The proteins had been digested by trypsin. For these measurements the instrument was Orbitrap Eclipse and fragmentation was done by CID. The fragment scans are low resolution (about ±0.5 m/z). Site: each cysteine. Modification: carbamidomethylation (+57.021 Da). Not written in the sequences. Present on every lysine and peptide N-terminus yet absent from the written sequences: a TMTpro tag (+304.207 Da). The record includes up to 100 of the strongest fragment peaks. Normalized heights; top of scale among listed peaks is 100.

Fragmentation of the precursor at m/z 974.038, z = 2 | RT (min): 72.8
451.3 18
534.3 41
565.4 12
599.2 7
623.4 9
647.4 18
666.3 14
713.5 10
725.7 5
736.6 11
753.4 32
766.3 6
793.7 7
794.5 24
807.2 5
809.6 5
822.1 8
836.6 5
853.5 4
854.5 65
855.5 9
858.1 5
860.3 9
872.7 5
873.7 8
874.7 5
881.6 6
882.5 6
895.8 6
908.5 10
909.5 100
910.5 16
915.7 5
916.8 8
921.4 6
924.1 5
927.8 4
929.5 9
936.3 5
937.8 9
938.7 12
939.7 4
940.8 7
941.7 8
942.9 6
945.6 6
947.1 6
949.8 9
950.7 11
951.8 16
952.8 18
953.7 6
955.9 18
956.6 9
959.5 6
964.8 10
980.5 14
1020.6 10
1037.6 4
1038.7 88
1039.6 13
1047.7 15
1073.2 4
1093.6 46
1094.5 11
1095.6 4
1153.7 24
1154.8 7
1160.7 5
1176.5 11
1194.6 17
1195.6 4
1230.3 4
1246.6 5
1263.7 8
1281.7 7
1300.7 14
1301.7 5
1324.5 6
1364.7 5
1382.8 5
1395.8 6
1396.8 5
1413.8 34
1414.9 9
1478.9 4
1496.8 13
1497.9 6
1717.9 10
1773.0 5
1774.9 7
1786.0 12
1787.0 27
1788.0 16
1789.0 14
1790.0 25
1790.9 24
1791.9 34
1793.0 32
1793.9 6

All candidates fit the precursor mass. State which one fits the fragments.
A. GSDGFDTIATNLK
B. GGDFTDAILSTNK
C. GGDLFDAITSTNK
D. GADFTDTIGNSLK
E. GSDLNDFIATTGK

GGDLFDAITSTNK, listed as C. Matched b and y ions per candidate: 3 for A, 11 for B, 20 for C, 4 for D and 3 for E.

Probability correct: 99%
What each peak is:
451.3 y1
534.3 b3
565.4 y2
647.4 b4
666.3 y3
753.4 y4
793.7 y12^2
794.5 b5
836.6 y5-H2O
854.5 y5
855.5 y5 13C
909.5 b6
910.5 b6 13C
980.5 b7
1020.6 y7-H2O
1038.7 y7
1039.6 y7 13C
1093.6 b8
1094.5 b8 13C
1153.7 y8
1154.8 y8 13C
1176.5 b9-H2O
1194.6 b9
1195.6 b9 13C
1263.7 b10-H2O
1281.7 b10
1300.7 y9
1301.7 y9 13C
1364.7 b11-H2O
1382.8 b11
1395.8 y10-H2O
1413.8 y10
1414.9 y10 13C
1478.9 b12-H2O
1496.8 b12
1497.9 b12 13C